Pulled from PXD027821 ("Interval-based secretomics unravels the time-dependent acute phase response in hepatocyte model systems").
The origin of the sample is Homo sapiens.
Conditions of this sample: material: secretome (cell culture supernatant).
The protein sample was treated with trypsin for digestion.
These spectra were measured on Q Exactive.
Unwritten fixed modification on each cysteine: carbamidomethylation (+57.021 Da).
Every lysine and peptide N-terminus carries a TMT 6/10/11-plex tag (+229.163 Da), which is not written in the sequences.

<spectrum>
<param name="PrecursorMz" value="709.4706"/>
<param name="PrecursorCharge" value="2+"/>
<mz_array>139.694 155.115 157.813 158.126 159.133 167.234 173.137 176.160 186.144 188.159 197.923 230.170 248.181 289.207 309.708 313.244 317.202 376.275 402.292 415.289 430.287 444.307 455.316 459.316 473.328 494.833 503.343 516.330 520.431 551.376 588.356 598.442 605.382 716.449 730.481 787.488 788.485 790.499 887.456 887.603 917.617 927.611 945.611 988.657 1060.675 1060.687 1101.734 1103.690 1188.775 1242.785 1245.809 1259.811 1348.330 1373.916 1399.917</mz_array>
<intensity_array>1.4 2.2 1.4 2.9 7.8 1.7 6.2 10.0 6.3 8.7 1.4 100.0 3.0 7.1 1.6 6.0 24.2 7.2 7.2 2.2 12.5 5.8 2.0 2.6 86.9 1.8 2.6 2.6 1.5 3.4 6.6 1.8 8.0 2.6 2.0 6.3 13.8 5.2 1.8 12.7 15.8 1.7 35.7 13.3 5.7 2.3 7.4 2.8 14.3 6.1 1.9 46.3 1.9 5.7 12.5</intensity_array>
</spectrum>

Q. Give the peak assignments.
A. 376.28 [y1 +K] | 473.33 [y2 +P] | 887.60 [y4 +GK] | 444.31 [y4++] | 988.66 [y5 +T] | 494.83 [y5++] | 1101.73 [y6 +L] | 551.38 [y6++] | 317.20 [b1 +S] | 430.29 [b2 +L] | 588.36 [b4 +TG] | 945.61 [b5 +K] | 455.32 [y2-H2O] | 927.61 [b5-H2O] | 289.21 [a1] | 402.29 [a2] | 503.34 [a3] | 917.62 [a5] | 415.29 [internal GK] | 516.33 [internal TGK] | 230.17 [intact tag]

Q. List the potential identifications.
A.
1) SLTGKPK: 0.99

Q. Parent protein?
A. Caspase-3 (CASP3, P42574), residues 150 to 156.

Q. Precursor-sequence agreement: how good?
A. Taking 709.4709 as the calculated m/z, the error equals -0.4 ppm.